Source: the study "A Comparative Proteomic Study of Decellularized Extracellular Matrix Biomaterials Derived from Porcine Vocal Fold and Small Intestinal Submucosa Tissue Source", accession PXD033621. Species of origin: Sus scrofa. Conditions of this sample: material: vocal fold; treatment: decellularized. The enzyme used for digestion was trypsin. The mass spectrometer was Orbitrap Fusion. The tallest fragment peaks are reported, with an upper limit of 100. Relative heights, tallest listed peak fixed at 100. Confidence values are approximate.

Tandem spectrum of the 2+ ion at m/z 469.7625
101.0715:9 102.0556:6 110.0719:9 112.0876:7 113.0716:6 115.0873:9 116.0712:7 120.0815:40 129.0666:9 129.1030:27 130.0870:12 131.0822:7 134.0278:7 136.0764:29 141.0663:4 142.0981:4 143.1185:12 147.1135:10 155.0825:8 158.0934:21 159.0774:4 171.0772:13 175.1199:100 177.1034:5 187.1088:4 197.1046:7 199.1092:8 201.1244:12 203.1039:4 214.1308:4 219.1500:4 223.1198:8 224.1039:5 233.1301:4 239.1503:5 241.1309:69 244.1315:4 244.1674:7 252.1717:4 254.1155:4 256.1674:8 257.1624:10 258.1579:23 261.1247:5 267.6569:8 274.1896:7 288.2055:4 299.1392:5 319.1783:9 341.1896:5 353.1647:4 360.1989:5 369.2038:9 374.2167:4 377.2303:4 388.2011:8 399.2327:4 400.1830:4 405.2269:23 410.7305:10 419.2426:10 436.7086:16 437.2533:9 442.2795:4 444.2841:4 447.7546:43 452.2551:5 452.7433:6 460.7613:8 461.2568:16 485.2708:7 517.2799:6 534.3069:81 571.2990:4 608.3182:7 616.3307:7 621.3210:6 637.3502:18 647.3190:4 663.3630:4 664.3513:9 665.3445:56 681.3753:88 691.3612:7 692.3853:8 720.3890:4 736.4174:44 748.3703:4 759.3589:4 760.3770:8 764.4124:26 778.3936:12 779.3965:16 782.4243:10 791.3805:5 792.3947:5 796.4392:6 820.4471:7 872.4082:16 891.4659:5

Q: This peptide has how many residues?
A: Its length is 7 residues.

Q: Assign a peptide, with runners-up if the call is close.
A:
1. TRFPYVR (99%)

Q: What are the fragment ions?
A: 112.0876 [imm. R-NH3], 120.0815 [imm. F], 136.0764 [imm. Y], 158.0934 [y(1)-NH3], 175.1199 [y(1)], 233.1301 [PY-CO internal], 241.1309 [b(2)-NH3], 257.1624 [y(2)-NH3], 258.1579 [b(2)], 261.1247 [PY internal], 267.6569 [y(4)++], 274.1896 [y(2)], 341.1896 [y(5)++], 377.2303 [a(3)], 388.2011 [b(3)-NH3], 405.2269 [b(3)], 410.7305 [y(6)-NH3++], 419.2426 [y(6)++], 437.2533 [y(3)], 460.7613 [prec-H2O++], 461.2568 [prec-NH3++], 517.2799 [y(4)-NH3], 534.3069 [y(4)], 637.3502 [a(5)], 664.3513 [y(5)-NH3], 665.3445 [b(5)], 681.3753 [y(5)], 736.4174 [a(6)], 764.4124 [b(6)], 820.4471 [y(6)-NH3]

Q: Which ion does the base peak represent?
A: For m/z 175.1199, the assignment is y(1): the last residue (R), charge 1+.